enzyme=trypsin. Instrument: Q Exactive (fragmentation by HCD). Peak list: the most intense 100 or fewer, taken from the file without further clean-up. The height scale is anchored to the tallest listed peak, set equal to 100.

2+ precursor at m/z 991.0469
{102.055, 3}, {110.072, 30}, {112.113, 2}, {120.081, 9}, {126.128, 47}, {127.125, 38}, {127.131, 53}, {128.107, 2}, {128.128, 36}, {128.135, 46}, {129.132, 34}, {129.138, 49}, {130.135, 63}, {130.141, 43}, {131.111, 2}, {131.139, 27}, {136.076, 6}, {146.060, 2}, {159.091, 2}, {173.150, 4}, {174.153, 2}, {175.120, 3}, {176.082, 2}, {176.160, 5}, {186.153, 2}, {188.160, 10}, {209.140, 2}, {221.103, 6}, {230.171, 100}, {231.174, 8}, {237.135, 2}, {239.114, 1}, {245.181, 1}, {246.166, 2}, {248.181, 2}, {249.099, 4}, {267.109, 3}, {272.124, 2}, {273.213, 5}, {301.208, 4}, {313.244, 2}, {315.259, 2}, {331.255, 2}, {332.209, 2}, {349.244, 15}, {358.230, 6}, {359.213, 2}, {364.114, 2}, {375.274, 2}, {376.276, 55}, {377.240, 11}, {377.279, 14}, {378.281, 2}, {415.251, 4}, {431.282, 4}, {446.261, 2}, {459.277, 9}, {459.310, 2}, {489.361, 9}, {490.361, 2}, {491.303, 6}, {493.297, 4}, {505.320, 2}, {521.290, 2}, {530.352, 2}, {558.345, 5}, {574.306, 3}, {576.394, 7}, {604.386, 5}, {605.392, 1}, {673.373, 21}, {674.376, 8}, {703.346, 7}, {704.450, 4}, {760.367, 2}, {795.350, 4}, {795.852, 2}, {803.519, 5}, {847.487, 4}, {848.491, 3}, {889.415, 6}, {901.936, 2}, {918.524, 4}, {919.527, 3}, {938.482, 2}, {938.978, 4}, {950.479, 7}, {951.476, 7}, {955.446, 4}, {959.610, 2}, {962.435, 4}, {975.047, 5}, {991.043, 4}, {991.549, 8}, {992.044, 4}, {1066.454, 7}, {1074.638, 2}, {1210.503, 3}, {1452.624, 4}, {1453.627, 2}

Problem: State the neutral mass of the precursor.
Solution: 1980.079 Da, obtained as 2 × (m/z − 1.00728).

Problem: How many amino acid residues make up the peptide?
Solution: Number of residues: 14.

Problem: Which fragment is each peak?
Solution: 126.128 reporter, 127.125 reporter, 127.131 reporter, 128.128 reporter, 128.135 reporter, 129.132 reporter, 129.138 reporter, 130.135 reporter, 130.141 reporter, 131.139 reporter, 136.076 imm(Y), 159.091 imm(W), 230.171 cleaved tag, 231.174 cleaved tag isotope, 273.213 a1, 301.208 b1, 358.230 b2, 376.276 y1, 377.279 y1 isotope, 378.281 y1 2nd isotope, 431.282 a3, 459.277 b3, 491.303 y2, 530.352 a4, 558.345 b4, 604.386 y3, 605.392 y3 isotope, 673.373 b5, 674.376 b5 isotope, 847.487 y5, 848.491 y5 isotope, 918.524 y6, 919.527 y6 isotope, 950.479 b7, 951.476 b7 isotope, 991.043 parent++, 991.549 parent++ isotope, 992.044 parent++ 2nd isotope

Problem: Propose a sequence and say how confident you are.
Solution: {"(+229.16)-AGTVDYNIAGWLDK(+229.16)": "very high"}